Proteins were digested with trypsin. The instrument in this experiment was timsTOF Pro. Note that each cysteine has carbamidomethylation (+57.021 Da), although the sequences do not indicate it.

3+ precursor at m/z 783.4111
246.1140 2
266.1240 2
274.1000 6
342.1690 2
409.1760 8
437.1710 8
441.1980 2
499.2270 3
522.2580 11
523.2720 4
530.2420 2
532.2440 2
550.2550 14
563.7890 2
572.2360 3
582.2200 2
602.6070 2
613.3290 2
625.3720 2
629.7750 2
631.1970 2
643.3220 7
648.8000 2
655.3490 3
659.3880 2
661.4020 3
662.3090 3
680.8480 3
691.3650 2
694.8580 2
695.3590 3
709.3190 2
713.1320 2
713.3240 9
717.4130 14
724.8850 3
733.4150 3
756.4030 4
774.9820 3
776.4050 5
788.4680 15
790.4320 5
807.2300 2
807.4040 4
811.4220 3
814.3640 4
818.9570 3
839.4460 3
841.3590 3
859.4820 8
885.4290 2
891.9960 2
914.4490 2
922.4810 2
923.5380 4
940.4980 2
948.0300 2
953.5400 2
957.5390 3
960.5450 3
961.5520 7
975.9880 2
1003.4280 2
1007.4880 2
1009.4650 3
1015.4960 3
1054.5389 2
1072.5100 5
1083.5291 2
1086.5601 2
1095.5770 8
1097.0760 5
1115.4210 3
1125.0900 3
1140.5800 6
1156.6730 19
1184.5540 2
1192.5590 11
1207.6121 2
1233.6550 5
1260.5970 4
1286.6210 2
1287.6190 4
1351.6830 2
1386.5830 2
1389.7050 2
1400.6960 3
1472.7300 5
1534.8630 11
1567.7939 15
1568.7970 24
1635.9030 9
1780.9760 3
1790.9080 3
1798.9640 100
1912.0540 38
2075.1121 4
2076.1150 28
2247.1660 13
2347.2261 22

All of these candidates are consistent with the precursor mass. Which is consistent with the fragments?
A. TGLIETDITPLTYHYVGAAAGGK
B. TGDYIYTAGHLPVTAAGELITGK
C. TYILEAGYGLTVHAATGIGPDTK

Option B.

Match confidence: firm, 99%
Annotated peaks:
- 1798.9640: y18+
- 1912.0540: y19+
- 1156.6730: y12+
- 550.2550: b5+
- 717.4130: y7+
- 2247.1660: y22+
- 1192.5590: b11+
- 522.2580: a5+
- 1534.8630: y16+
- 1635.9030: y17+
- 713.3240: b6+
- 1095.5770: y21++
- 859.4820: y9+
- 437.1710: b4+
- 274.1000: b3+
- 814.3640: b7+
- 2075.1121: y20+
- 807.4040: b16-H2O++
- 960.5450: y10+
- 1780.9760: y18-H2O+
- 1086.5601: y21-H2O++
- 532.2440: b5-H2O+
- 948.0300: y19-NH3++
- 694.8580: b13++
- 266.1240: int(AGH)